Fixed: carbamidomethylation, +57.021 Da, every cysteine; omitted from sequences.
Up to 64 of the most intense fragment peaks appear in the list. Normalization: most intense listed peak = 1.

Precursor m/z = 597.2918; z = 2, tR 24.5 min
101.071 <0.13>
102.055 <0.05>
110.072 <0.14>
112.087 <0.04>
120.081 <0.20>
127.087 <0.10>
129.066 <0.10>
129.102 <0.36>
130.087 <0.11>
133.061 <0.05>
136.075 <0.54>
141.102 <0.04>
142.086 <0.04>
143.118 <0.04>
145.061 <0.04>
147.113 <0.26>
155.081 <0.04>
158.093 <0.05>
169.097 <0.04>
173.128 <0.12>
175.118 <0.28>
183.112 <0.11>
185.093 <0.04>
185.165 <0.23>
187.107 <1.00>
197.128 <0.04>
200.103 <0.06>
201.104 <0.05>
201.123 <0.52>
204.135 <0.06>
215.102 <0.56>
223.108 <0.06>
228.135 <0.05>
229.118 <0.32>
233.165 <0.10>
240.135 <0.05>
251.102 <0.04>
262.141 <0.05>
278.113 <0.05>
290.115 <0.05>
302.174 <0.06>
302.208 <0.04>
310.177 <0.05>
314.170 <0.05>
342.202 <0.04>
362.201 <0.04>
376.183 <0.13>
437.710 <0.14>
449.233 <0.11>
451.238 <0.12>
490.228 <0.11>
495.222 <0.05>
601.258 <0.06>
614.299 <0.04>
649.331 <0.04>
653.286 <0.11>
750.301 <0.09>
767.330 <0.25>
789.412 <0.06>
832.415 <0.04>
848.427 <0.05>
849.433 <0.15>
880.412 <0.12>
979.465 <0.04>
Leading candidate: DVVINYNNDK
Confidence: 0.99
Alternatives: none
Elemental formula: C51H80N14O19
Calculated mass: 1192.5724 Da
Precursor mass error: -2.8 ppm
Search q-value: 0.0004
Species: Phaeodactylum tricornutum
Stretches of unproven order: D1-V2
Peak labels:
101.071 <0.13> ?
102.055 <0.05> ?
110.072 <0.14> ?
112.087 <0.04> ?
120.081 <0.20> ?
127.087 <0.10> ?
129.066 <0.10> ?
129.102 <0.36> y1-H2O
130.087 <0.11> y1-NH3
133.061 <0.05> ?
136.075 <0.54> imm Y
141.102 <0.04> ?
142.086 <0.04> ?
143.118 <0.04> ?
145.061 <0.04> ?
147.113 <0.26> y1
155.081 <0.04> ?
158.093 <0.05> ?
169.097 <0.04> ?
173.128 <0.12> ?
175.118 <0.28> ?
183.112 <0.11> ?
185.093 <0.04> ?
185.165 <0.23> ?
187.107 <1.00> a2
197.128 <0.04> ?
200.103 <0.06> ?
201.104 <0.05> ?
201.123 <0.52> ?
204.135 <0.06> ?
215.102 <0.56> b2
223.108 <0.06> ?
228.135 <0.05> IN internal
229.118 <0.32> ?
233.165 <0.10> ?
240.135 <0.05> ?
251.102 <0.04> ?
262.141 <0.05> y2
278.113 <0.05> NY internal
290.115 <0.05> ?
302.174 <0.06> ?
302.208 <0.04> ?
310.177 <0.05> ?
314.170 <0.05> b3
342.202 <0.04> ?
362.201 <0.04> ?
376.183 <0.13> y3
437.710 <0.14> ?
449.233 <0.11> ?
451.238 <0.12> ?
490.228 <0.11> y4
495.222 <0.05> ?
601.258 <0.06> ?
614.299 <0.04> ?
649.331 <0.04> ?
653.286 <0.11> y5
750.301 <0.09> y6-NH3
767.330 <0.25> y6
789.412 <0.06> ?
832.415 <0.04> ?
848.427 <0.05> ?
849.433 <0.15> ?
880.412 <0.12> y7
979.465 <0.04> y8

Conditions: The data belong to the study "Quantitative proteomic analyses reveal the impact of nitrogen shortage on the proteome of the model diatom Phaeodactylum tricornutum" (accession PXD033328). Organism: Phaeodactylum tricornutum. Experimental condition: strain: Pt1 CCMP2561; material: cells; time: 7 days. Proteins were subjected to digestion with trypsin. The spectra come from Q Exactive HF, and fragmentation was by HCD.